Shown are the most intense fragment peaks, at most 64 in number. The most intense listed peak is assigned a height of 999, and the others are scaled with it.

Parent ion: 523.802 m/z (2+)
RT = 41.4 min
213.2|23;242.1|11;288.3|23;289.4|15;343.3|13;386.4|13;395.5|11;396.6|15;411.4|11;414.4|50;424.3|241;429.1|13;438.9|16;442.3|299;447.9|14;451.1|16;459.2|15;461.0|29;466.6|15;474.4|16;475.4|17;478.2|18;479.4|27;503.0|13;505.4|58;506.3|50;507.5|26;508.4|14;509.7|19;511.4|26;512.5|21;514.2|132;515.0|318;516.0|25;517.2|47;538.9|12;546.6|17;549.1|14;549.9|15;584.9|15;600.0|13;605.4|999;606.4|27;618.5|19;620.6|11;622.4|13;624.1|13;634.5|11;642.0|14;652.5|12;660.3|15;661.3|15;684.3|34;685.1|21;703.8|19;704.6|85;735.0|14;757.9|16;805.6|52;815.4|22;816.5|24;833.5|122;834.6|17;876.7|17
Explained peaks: y5 605.4, y6 +V 704.6, y7 +T 805.6, b5 442.3, b8 +PIY 815.4, b5-H2O 424.3, a5 414.4, a6 511.4, precursor-H2O^2 515.0, y5+i 606.4
Hits:
1) LGATVPIYGR (prob. 0.99)
Mods: none
Intensity explained: 63%
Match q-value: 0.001
Neutral mass: 1045.589 Da
Order taken from the database: L1-A3, P6-Y8, G9-R10

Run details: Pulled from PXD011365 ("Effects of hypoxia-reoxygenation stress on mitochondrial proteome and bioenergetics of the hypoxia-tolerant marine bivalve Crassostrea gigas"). The sample was prepared from Magallana gigas. Sample details: material: gill mitochondria. Enzyme used for proteolysis: trypsin. Frag. method: CID. Fragment m/z values are accurate only to about 0.5.